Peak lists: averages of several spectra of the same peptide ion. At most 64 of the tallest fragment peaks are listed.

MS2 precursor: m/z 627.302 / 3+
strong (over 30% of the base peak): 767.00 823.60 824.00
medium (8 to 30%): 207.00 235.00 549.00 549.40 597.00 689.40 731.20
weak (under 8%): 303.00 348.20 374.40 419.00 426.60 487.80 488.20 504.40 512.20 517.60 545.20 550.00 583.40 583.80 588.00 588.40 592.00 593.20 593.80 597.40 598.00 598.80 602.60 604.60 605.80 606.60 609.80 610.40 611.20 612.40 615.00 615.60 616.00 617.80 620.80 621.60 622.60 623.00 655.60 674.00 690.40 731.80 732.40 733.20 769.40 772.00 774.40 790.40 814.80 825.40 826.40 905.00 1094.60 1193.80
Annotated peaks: 207.00 is a2+, 235.00 is b2+, 348.20 is b3+, 545.20 is y9++, 549.40 is y14+++, 609.80 is y10++, 689.40 is b12++, 731.20 is y12++, 767.00 is y13++, 774.40 is b7-NH3+, 823.60 is y14++, 905.00 is y15++
What it could be:
1. AYIANEEDNIDEKVEK, probability 99%
Explained intensity: 48%
Bond coverage: 7 of 15
Order not shown by the fragments: N5-E6, D8-E12, K13-K16

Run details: Sample: Danio rerio. Peptides were fragmented with CID. Fragment m/z values are accurate only to about 0.5.